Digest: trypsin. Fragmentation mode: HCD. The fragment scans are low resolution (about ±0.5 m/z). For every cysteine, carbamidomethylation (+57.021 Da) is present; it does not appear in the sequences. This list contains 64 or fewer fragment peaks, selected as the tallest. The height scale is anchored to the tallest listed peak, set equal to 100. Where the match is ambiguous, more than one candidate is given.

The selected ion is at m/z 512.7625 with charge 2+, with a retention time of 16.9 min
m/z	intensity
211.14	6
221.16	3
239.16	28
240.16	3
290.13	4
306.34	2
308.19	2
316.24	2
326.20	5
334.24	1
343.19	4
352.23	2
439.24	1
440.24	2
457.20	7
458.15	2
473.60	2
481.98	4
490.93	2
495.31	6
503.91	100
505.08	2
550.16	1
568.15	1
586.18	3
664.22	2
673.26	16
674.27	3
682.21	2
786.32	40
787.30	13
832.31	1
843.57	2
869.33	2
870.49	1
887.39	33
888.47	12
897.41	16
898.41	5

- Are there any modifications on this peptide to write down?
  No modifications to list.

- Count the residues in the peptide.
  A total of 9 residues.

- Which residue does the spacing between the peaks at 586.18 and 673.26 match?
  The match is serine (S): gap 87.08, residue mass 87.03.

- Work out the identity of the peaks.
  y3 at 343.19, y4 at 457.20, y5 at 586.18, y6 at 673.26, y7 at 786.32, y8 at 887.39, b2 at 239.16, b6 at 682.21, y3-NH3 at 326.20, y4-NH3 at 440.24, y8-H2O at 869.33, b2-H2O at 221.16, b5-H2O at 550.16, b6-H2O at 664.22, b8-H2O at 832.31, a2 at 211.14, precursor-H2O++ at 503.91, y4 13C at 458.15, y6 13C at 674.27, y7 13C at 787.30, y8-H2O 13C at 870.49, y8 13C at 888.47

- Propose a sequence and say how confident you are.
  HTLSENPAR [99%]